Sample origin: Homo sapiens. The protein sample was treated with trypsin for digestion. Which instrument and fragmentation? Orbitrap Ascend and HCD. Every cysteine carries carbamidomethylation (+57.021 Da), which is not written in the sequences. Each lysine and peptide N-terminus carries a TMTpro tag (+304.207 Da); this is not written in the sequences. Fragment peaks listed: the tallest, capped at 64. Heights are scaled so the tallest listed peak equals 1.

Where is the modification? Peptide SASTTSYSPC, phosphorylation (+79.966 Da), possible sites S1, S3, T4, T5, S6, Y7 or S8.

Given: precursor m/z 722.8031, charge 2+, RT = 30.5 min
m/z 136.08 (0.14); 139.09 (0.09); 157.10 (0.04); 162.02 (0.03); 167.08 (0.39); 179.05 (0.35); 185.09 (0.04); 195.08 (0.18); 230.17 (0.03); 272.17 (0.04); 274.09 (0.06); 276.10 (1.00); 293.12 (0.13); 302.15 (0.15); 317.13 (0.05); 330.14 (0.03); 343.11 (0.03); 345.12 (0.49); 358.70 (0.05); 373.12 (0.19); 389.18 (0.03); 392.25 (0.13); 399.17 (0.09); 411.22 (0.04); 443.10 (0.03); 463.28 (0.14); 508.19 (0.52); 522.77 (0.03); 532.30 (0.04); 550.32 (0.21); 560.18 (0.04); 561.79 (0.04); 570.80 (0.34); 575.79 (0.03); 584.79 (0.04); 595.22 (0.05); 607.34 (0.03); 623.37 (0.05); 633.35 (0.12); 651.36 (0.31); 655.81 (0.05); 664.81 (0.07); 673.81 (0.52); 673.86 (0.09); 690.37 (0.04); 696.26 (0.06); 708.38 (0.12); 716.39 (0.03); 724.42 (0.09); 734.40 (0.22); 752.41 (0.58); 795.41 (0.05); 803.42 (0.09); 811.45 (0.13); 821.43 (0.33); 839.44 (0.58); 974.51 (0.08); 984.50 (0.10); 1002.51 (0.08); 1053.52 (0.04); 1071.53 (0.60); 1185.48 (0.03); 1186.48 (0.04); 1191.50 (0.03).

Modified at S8: SASTTSYS[Phospho]PC. The observation of y3 at 443.10 and b7 at 1002.51 is consistent with S8 and inconsistent with Y7. The signal assigned to y3 at 443.10, b6 at 839.44 and b7 at 1002.51 is compatible with S8 and not with S6. Judged by b5 at 752.41, b6 at 839.44 and b7 at 1002.51, the fit is to S8 and not to T5.

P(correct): 0.99
Interpreted peaks: [(179.05, "y1"), (276.10, "y2"), (443.10, "y3"), (392.25, "b1"), (463.28, "b2"), (550.32, "b3"), (651.36, "b4"), (752.41, "b5"), (839.44, "b6"), (1002.51, "b7"), (345.12, "y3-H3PO4"), (508.19, "y4-H3PO4"), (595.22, "y5-H3PO4"), (696.26, "y6-H3PO4"), (532.30, "b3-H2O"), (633.35, "b4-H2O"), (734.40, "b5-H2O"), (821.43, "b6-H2O"), (984.50, "b7-H2O"), (1071.53, "b8-H3PO4"), (623.37, "a4"), (724.42, "a5"), (811.45, "a6"), (974.51, "a7"), (673.81, "precursor-H3PO4++"), (136.08, "immonium Y")]